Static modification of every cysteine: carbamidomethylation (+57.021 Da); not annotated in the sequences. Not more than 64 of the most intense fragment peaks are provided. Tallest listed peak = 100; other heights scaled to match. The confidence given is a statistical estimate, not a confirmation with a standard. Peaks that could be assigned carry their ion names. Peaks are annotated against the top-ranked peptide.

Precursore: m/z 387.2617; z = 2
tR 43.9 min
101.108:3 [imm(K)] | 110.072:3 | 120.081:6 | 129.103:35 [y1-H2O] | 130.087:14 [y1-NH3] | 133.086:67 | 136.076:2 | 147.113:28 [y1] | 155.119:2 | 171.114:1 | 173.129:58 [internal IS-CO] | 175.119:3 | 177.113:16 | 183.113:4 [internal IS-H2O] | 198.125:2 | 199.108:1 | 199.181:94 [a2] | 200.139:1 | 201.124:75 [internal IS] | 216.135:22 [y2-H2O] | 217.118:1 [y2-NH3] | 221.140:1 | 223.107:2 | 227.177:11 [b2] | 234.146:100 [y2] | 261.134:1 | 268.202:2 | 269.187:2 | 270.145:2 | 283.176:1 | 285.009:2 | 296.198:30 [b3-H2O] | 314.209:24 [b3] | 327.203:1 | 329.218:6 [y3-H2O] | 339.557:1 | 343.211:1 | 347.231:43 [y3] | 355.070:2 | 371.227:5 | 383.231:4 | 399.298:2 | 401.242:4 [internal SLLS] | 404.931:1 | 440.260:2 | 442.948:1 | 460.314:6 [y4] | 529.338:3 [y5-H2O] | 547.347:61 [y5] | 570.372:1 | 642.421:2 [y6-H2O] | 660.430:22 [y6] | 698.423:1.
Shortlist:
- IISLLSK (firm)
Modifications: none; Chemical formula: C36H68N8O10; Calculated mass: 772.5058 Da; Intensity explained: 82%; Cleavages seen: 6 of 6; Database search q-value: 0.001; Order not fixed by the main ion series: none

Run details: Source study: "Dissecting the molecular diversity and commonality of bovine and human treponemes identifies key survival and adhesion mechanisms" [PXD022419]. Sample details: material: cell pellet. Digested with trypsin. The mass spectrometer was Q Exactive.